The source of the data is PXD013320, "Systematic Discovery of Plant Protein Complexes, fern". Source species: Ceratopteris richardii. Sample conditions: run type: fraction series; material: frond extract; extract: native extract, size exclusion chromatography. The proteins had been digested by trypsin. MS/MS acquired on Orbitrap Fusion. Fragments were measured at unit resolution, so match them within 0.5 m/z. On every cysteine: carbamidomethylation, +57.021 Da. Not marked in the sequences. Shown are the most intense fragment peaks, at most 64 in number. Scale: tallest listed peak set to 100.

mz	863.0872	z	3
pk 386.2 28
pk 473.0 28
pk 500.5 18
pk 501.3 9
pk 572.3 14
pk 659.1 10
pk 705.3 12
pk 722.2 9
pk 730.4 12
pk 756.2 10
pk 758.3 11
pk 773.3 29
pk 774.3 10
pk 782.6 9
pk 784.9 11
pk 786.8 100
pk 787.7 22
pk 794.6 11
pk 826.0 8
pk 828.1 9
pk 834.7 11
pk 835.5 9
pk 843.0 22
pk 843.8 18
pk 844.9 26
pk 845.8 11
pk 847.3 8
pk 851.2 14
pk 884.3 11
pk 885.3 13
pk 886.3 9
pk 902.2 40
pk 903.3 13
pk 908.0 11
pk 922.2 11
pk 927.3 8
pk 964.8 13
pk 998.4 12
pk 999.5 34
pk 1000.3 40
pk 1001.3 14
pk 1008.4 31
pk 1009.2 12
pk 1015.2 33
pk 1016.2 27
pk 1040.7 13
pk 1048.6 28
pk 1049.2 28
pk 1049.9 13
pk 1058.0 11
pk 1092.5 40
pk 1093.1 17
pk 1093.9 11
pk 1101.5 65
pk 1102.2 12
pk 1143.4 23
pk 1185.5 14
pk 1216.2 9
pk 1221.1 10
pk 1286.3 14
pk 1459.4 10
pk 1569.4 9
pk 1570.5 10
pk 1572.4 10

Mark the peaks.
{"y4+": 386.2, "y5+ +S": 473.0, "y6+ +V": 572.3, "y7+ +S": 659.1, "y8+ +N": 773.3, "y10+ +IE": 1015.2, "y19++": 1000.3, "b12+": 1216.2, "b14+ +DQ": 1459.4, "b14++": 730.4, "b15+ +I": 1572.4, "b15++": 786.8, "b18++ +IEN": 964.8, "b19++ +S": 1008.4, "b20++ +V": 1058.0, "b21++ +S": 1101.5, "b23++ +PA": 1185.5, "b24++ +A": 1221.1, "b21-H2O++": 1092.5, "b8-H2O+ or y8-NH3+": 756.2, "y16++ or b16++": 843.8, "y9-H2O+ or b9-H2O+": 884.3, "y9-NH3+ or b9-NH3+": 885.3, "y9+ or b9+": 902.2, "y10-NH3+ or b10-H2O+": 998.4, "y8+ 13C": 774.3}

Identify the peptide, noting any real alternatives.
VEGSSEQGQNSLDQIIENSVSPAAK [99%]

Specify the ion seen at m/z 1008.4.
m/z 1008.4 is b19++: the first 19 residues (VEGSSEQGQNSLDQIIENS), charge 2+.